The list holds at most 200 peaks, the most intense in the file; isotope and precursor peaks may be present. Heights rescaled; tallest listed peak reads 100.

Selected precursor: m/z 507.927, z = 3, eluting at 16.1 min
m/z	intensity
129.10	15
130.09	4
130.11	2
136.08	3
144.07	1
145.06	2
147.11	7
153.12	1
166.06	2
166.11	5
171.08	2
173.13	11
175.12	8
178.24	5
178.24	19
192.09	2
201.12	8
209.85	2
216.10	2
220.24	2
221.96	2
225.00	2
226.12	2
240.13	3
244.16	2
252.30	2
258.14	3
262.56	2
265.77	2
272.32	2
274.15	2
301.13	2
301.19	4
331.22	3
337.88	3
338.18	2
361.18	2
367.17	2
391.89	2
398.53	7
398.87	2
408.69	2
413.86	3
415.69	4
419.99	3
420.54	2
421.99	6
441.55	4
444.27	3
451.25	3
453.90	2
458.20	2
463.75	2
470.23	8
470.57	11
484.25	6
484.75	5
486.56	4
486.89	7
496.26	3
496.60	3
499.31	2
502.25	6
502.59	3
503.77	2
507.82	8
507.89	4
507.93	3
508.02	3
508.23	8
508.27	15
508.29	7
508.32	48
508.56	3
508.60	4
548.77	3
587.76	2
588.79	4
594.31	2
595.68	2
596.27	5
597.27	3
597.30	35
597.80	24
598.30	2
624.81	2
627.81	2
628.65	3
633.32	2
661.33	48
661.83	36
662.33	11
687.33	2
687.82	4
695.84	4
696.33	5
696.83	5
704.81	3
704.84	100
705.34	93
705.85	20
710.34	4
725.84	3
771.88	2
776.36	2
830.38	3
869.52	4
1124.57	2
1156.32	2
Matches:
* ISGAPEKYESERR (99%)
Modifications: none | Elemental formula: C64H104N20O23 | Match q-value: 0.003 | Taxon: Homo sapiens | Neutral mass: 1520.759 Da | Residues the ladder does not order: K7-E9, S10-E11
Annotated peaks: y1 175.12, y2 331.22, y2++ 166.11, y4++ 274.15, y7++ 484.25, y8++ 548.77, y9++ 597.30, y11++ 661.33, y12++ 704.84, y12+++ 470.23, b2 201.12, b3 258.14, y9-NH3++ 588.79, y12-H2O++ 695.84, y12-NH3++ 696.33, b3-H2O 240.13, b11-NH3++ 587.76, a2 173.13, prec-NH3+++ 502.25, prec+++ 507.93, internal SG 145.06, internal SGA 216.10, internal GAP 226.12, Y immonium 136.08, y12+++ isotope 470.57, y7++ isotope 484.75, prec-NH3+++ isotope 502.59, y9++ isotope 597.80, y9++ 2nd isotope 598.30, y11++ isotope 661.83, y11++ 2nd isotope 662.33, y12-NH3++ isotope 696.83, y12++ isotope 705.34, y12++ 2nd isotope 705.85

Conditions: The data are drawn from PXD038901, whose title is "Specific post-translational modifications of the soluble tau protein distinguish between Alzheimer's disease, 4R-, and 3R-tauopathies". The sample was sourced from Homo sapiens. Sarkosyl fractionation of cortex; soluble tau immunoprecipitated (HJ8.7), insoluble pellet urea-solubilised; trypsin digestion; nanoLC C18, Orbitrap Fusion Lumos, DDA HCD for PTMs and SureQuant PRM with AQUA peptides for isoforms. Sample conditions: material: post mortem brain cortex. The sample was digested using trypsin. MS2 spectra: HCD, acquired on Orbitrap Fusion Lumos.